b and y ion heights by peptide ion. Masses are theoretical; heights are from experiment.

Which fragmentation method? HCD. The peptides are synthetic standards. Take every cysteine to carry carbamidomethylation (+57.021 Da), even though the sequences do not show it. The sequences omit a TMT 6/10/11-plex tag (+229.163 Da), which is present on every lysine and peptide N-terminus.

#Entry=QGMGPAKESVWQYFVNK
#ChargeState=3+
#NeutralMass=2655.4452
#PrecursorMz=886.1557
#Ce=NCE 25
	358.229 : 230 (b1)
	376.276 : 350 (y1)
	490.319 : 370 (y2)
	546.291 : 120 (b3)
	564.834 : 160 (b7(2+))
	589.387 : 310 (y3)
	603.312 : 100 (b4)
	629.355 : 370 (b8(2+))
	672.871 : 250 (b9(2+))
	722.405 : 1000 (b10(2+))
	736.456 : 390 (y4)
	815.445 : 550 (b11(2+))
	879.474 : 1000 (b12(2+))
	899.519 : 470 (y5)
	961.006 : 440 (b13(2+))
	1027.577 : 280 (y6)
	1034.540 : 240 (b14(2+))
	1056.088 : 150 (y14(2+))
	1084.074 : 200 (b15(2+))
	1141.096 : 130 (b16(2+))
	1150.119 : 260 (y16(2+))
	1213.657 : 240 (y7)

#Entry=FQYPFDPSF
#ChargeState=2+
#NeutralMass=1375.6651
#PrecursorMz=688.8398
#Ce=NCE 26
	166.086 : 40 (y1)
	253.118 : 50 (y2)
	350.171 : 360 (y3)
	377.239 : 40 (b1)
	465.198 : 60 (y4)
	505.297 : 90 (b2)
	668.361 : 310 (b3)
	709.319 : 60 (y6)
	912.482 : 160 (b5)
	1027.509 : 1000 (b6)
	1211.593 : 30 (b8)

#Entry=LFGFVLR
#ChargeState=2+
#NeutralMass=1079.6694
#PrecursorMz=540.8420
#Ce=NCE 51
	175.119 : 1000 (y1)
	288.203 : 100 (y2)
	343.254 : 610 (b1)
	387.271 : 40 (y3)
	490.323 : 400 (b2)
	534.340 : 20 (y4)
	547.344 : 960 (b3)
	591.361 : 60 (y5)
	694.413 : 200 (b4)
	738.430 : 50 (y6)

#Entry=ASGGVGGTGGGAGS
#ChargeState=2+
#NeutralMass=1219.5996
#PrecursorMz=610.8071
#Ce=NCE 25
	106.050 : 68 (y1)
	163.071 : 182 (y2)
	234.108 : 114 (y3)
	291.130 : 205 (y4)
	348.151 : 182 (y5)
	405.173 : 296 (y6)
	445.261 : 91 (b3)
	502.282 : 159 (b4)
	601.351 : 1000 (b5)
	620.263 : 182 (y9)
	658.372 : 477 (b6)
	715.394 : 454 (b7)
	816.441 : 591 (b8)
	873.463 : 318 (b9)
	930.484 : 432 (b10)
	987.506 : 568 (b11)
	1058.543 : 273 (b12)

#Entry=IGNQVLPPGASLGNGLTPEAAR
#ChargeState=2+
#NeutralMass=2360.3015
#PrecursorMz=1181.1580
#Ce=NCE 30
	175.119 : 40 (y1)
	317.193 : 50 (y3)
	343.254 : 80 (b1)
	400.276 : 30 (b2)
	514.319 : 60 (b3)
	543.289 : 80 (y5)
	642.377 : 180 (b4)
	644.336 : 20 (y6)
	741.446 : 450 (b5)
	754.397 : 70 (y16(2+))
	814.442 : 110 (y8)
	854.530 : 1000 (b6)
	928.485 : 10 (y9)
	951.582 : 40 (b7)
	985.506 : 30 (y10)
	1098.590 : 10 (y11)
	1176.694 : 20 (b10)
	1185.622 : 40 (y12)
	1256.659 : 20 (y13)
	1263.726 : 10 (b11)
	1313.681 : 40 (y14)
	1376.810 : 20 (b12)
	1410.734 : 90 (y15)
	1507.786 : 890 (y16)
	1547.874 : 10 (b14)
	1620.870 : 140 (y17)
	1717.980 : 10 (b16)
	1719.939 : 40 (y18)
	1819.027 : 30 (b17)

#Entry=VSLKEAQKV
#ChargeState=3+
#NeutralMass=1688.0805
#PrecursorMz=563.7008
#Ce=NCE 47
	329.239 : 1000 (b1)
	416.271 : 940 (b2)
	443.810 : 140 (b4(2+))
	475.344 : 550 (y2)
	508.331 : 440 (b5(2+))
	529.355 : 410 (b3)
	543.850 : 240 (b6(2+))
	580.874 : 90 (y6(2+))
	603.403 : 270 (y3)
	607.879 : 220 (b7(2+))
	637.416 : 70 (y7(2+))
	674.440 : 550 (y4)
	680.932 : 320 (y8(2+))
	803.482 : 410 (y5)
	1015.655 : 100 (b5)

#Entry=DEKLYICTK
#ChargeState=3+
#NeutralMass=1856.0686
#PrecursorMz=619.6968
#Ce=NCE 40
	345.197 : 450 (b1)
	376.276 : 450 (y1)
	416.252 : 390 (b3(2+))
	472.794 : 560 (b4(2+))
	474.240 : 310 (b2)
	477.323 : 450 (y2)
	554.326 : 880 (b5(2+))
	610.868 : 280 (b6(2+))
	637.354 : 1000 (y3)
	690.883 : 150 (b7(2+))
	692.425 : 130 (y7(2+))
	741.407 : 50 (b8(2+))
	750.438 : 590 (y4)
	756.947 : 250 (y8(2+))
	831.498 : 150 (b3)
	913.501 : 470 (y5)
	944.582 : 180 (b4)
	1026.586 : 220 (y6)
	1107.645 : 210 (b5)
	1220.729 : 100 (b6)
	1380.760 : 30 (b7)

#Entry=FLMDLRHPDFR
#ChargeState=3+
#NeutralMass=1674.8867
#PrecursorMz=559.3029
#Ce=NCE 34
	175.119 : 90 (y1)
	322.187 : 1000 (y2)
	336.167 : 20 (y5(2+))
	377.239 : 60 (b1)
	437.214 : 10 (y3)
	470.759 : 820 (y7(2+))
	490.323 : 50 (b2)
	503.291 : 80 (b6(2+))
	534.267 : 70 (y4)
	571.821 : 30 (b7(2+))
	620.347 : 100 (b8(2+))
	621.363 : 50 (b3)
	671.326 : 60 (y5)
	677.861 : 630 (b9(2+))
	736.390 : 610 (b4)
	849.474 : 10 (b5)

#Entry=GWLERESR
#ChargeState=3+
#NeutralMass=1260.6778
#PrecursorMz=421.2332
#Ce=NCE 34
	175.119 : 330 (y1)
	262.151 : 990 (y2)
	274.151 : 590 (y4(2+))
	287.192 : 230 (b1)
	338.672 : 50 (y5(2+))
	391.194 : 380 (y3)
	395.214 : 90 (y6(2+))
	436.253 : 330 (b5(2+))
	473.271 : 1000 (b2)
	488.254 : 140 (y7(2+))
	500.774 : 250 (b6(2+))
	544.290 : 210 (b7(2+))
	547.295 : 20 (y4)
	586.355 : 340 (b3)
	676.337 : 10 (y5)
	715.398 : 120 (b4)

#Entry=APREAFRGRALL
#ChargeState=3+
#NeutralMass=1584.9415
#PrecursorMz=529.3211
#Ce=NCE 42
	132.102 : 400 (y1)
	245.186 : 150 (y2)
	277.684 : 490 (b3(2+))
	301.207 : 1000 (b1)
	342.206 : 200 (b4(2+))
	377.724 : 60 (b5(2+))
	398.260 : 30 (b2)
	416.761 : 20 (y7(2+))
	451.258 : 150 (b6(2+))
	452.280 : 540 (y8(2+))
	516.801 : 80 (y9(2+))
	554.361 : 90 (b3)
	557.820 : 280 (b8(2+))
	635.870 : 130 (b9(2+))
	643.378 : 150 (y11(2+))
	671.389 : 70 (b10(2+))
	683.404 : 70 (b4)
	901.509 : 60 (b6)
	1032.595 : 40 (y9)

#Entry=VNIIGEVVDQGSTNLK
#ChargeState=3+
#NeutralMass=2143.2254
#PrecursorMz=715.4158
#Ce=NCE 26
	376.276 : 1000 (y1)
	424.756 : 50 (y6(2+))
	488.785 : 130 (y7(2+))
	489.360 : 490 (y2)
	546.298 : 90 (y8(2+))
	556.366 : 150 (b3)
	595.833 : 110 (y9(2+))
	603.403 : 530 (y3)
	669.450 : 440 (b4)
	704.450 : 420 (y4)
	726.471 : 150 (b5)
	791.482 : 350 (y5)
	848.504 : 790 (y6)
	855.514 : 960 (b6)
	954.582 : 980 (b7)
	976.562 : 200 (y7)
	1053.651 : 570 (b8)
	1091.589 : 410 (y8)
	1168.677 : 380 (b9)
	1190.658 : 110 (y9)
	1296.736 : 110 (b10)

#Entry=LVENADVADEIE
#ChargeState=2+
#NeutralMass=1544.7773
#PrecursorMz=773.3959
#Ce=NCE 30
	148.060 : 90 (y1)
	261.145 : 280 (y2)
	343.254 : 60 (b1)
	442.323 : 100 (b2)
	571.365 : 110 (b3)
	685.408 : 130 (b4)
	756.445 : 170 (b5)
	871.472 : 1000 (b6)
	970.541 : 380 (b7)
	1041.578 : 240 (b8)
	1156.605 : 190 (b9)
	1285.647 : 300 (b10)